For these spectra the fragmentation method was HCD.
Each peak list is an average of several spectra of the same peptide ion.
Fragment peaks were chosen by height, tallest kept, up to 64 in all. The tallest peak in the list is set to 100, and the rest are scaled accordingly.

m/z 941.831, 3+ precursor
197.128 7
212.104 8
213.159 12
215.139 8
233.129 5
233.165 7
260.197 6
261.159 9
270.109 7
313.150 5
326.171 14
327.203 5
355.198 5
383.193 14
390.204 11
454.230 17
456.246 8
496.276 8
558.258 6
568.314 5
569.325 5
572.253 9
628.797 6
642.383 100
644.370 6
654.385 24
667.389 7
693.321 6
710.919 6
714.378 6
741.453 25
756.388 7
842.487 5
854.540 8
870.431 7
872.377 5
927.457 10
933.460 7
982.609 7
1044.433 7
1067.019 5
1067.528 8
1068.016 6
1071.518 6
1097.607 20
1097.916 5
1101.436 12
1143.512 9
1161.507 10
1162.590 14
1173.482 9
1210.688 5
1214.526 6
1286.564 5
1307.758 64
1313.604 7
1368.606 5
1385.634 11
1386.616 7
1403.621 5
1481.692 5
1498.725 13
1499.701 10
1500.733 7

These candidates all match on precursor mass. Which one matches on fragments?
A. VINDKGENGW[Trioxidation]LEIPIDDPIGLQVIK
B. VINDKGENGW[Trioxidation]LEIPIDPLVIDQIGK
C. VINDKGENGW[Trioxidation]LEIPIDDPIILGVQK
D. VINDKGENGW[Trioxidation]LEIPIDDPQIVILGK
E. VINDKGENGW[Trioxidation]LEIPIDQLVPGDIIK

E.

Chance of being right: 99%
Marked peaks:
mz,ion
197.128,int. VP
213.159,b2
260.197,y2
270.109,int. PGD
326.171,int. PID
327.203,b3
383.193,int. PGDI
454.230,int. PIDQ
456.246,int. DQLV
496.276,int. PGDII
572.253,b10-H2O++
628.797,b11-H2O++
642.383,y6
654.385,y12++
693.321,b12-H2O++
710.919,y13++
741.453,y7
756.388,b7
854.540,y8
870.431,b8
927.457,b9
982.609,y9
1097.607,y10
1143.512,b10-H2O
1161.507,b10
1210.688,y11
1307.758,y12
1385.634,b12-H2O
1386.616,b12-NH3
1403.621,b12
1498.725,b13-H2O
1499.701,b13-NH3